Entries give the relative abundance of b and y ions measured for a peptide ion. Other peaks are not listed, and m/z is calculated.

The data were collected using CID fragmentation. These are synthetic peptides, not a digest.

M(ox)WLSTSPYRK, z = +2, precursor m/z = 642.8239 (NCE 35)
303.214:63 [y2]
325.685:14 [y5++]
334.122:377 [b2]
376.208:20 [y6++]
419.725:18 [y7++]
447.206:530 [b3]
466.277:40 [y3]
476.267:97 [y8++]
534.238:90 [b4]
563.330:405 [y4]
569.306:190 [y9++]
569.771:190 [b9++]
635.286:253 [b5]
650.362:229 [y5]
722.318:36 [b6]
751.410:318 [y6]
819.371:19 [b7]
838.442:999 [y7]
951.526:551 [y8]
982.434:55 [b8]
1137.605:75 [y9]
1138.535:97 [b9]

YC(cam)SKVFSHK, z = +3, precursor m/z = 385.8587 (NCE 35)
142.589:4 [y2++]
147.113:132 [y1]
186.106:33 [y3++]
259.640:136 [y4++]
270.118:63 [b4++]
284.172:50 [y2]
309.174:169 [y5++]
319.652:162 [b5++]
324.101:464 [b2]
371.204:578 [y3]
373.221:367 [y6++]
393.186:46 [b6++]
411.133:70 [b3]
416.737:999 [y7++]
436.702:39 [b7++]
496.753:955 [y8++]
505.232:259 [b8++]
518.272:284 [y4]
539.228:168 [b4]
617.341:45 [y5]
638.297:71 [b5]
745.436:5 [y6]
785.365:3 [b6]
832.468:3 [y7]
872.397:7 [b7]

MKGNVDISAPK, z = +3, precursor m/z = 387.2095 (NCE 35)
147.113:25 [y1]
158.105:13 [y3++]
159.086:16 [b3++]
216.107:2 [b4++]
244.166:111 [y2]
258.163:226 [y5++]
260.143:32 [b2]
265.641:78 [b5++]
315.203:361 [y3]
315.676:361 [y6++]
317.164:6 [b3]
323.155:933 [b6++]
365.211:63 [y7++]
379.697:369 [b7++]
402.235:999 [y4]
422.232:6 [y8++]
423.213:75 [b8++]
431.207:39 [b4]
450.743:39 [y9++]
458.731:36 [b9++]
507.258:10 [b10++]
514.790:272 [y10++]
515.319:788 [y5]
530.276:142 [b5]
630.346:210 [y6]
645.302:360 [b6]
729.414:7 [y7]
758.387:42 [b7]
845.419:1 [b8]
916.456:3 [b9]

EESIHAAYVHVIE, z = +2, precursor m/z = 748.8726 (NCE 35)
259.092:71 [b2]
261.145:74 [y2]
334.156:23 [b6++]
346.124:35 [b3]
360.213:56 [y3]
380.205:18 [y6++]
451.206:22 [b8++]
451.243:22 [y8++]
459.209:28 [b4]
497.272:209 [y4]
519.772:92 [y9++]
569.270:713 [b10++]
576.314:54 [y10++]
596.267:202 [b5]
596.340:202 [y5]
618.804:999 [b11++]
619.830:571 [y11++]
667.305:442 [b6]
675.346:839 [b12++]
684.351:295 [y12++]
738.342:101 [b7]
759.404:64 [y6]
830.441:124 [y7]
901.405:246 [b8]
901.478:246 [y8]
1000.473:310 [b9]
1038.537:176 [y9]
1137.532:159 [b10]
1151.621:24 [y10]
1236.601:131 [b11]
1238.653:34 [y11]
1349.685:15 [b12]
1367.695:6 [y12]

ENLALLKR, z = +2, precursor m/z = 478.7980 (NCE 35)
175.119:210 [y1]
244.093:292 [b2]
265.195:22 [y4++]
300.713:66 [y5++]
303.214:328 [y2]
357.177:383 [b3]
357.255:383 [y6++]
414.277:539 [y7++]
416.298:601 [y3]
428.214:104 [b4]
529.382:765 [y4]
541.298:87 [b5]
600.419:999 [y5]
654.382:72 [b6]
713.503:447 [y6]
782.477:27 [b7]
827.546:14 [y7]